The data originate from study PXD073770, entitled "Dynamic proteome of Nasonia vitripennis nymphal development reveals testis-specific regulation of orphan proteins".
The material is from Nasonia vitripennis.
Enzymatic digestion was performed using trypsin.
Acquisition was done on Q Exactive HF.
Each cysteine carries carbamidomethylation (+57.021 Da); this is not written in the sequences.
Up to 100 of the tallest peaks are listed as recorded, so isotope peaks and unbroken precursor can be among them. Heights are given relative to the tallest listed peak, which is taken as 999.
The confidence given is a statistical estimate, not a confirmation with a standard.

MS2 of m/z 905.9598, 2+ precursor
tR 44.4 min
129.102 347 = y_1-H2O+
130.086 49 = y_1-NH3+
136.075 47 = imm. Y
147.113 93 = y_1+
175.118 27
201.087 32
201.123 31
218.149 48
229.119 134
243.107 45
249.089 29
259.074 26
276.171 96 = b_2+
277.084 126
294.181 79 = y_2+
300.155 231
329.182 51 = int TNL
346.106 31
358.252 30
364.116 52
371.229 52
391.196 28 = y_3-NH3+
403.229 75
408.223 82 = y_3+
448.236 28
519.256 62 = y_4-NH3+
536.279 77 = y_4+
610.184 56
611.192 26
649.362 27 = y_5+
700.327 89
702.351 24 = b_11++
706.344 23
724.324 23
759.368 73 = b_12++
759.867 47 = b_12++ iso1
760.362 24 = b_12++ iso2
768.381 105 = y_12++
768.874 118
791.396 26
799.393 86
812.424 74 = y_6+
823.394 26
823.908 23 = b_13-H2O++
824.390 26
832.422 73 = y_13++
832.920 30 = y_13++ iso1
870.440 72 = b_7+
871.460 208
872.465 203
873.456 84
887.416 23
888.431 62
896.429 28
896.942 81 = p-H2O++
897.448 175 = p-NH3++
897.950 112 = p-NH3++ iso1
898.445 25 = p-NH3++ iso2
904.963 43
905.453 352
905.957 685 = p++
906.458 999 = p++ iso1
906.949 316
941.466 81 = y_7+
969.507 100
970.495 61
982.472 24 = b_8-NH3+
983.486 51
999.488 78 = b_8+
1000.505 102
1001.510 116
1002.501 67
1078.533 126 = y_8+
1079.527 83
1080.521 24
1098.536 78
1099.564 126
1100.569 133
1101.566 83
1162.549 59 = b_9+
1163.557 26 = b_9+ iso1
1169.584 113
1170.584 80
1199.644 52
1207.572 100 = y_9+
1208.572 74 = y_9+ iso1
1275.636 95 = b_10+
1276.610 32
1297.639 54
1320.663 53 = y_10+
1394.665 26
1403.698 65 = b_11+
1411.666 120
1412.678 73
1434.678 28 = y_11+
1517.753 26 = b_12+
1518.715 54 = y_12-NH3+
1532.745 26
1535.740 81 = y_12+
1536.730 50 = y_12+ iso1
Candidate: FKTNLEHEYIQNFK
Confidence in the match: 0.99
Mods: none | Formula: C84H123N21O24 | Calculated mass: 1809.9050 Da | Bond coverage: 13 of 13 | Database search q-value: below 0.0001 | Neutral mass: 1809.905 Da | Order taken from the database: none
Probably mixed in: VEAVNQAEGIVHDTEAK [z=2] - y_2+ = 218.149, b_2+ = 229.119, b_3+ = 300.155, y_4+ = 448.236, y_6+ = 700.327, y_7+ = 799.393, y_10+ = 1098.536, y_11+ = 1169.584, y_12+ = 1297.639